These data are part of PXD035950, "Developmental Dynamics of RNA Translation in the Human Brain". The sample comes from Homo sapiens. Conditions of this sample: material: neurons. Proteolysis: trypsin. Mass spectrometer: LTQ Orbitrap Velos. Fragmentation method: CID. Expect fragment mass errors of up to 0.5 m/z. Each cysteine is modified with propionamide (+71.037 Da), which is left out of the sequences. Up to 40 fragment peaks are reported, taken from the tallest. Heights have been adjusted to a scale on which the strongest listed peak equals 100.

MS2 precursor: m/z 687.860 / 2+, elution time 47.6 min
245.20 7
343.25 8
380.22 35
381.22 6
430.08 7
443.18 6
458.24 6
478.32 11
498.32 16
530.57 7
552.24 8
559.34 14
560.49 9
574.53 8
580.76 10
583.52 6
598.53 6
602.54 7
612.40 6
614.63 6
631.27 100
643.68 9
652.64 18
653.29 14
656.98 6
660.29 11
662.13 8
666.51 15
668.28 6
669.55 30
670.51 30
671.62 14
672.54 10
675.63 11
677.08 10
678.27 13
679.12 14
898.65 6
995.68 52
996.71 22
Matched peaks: y9 at 995.68; y9²⁺ at 498.32; y12²⁺ +PPA at 631.27; b5 at 380.22; b7 +PP at 574.53; p-H2O²⁺ at 679.12; b5+i at 381.22; y9+i at 996.71
Possible sequences:
#1 GGPPAPPPNLTSNR, probability 50%
Observed mass: 1373.705 Da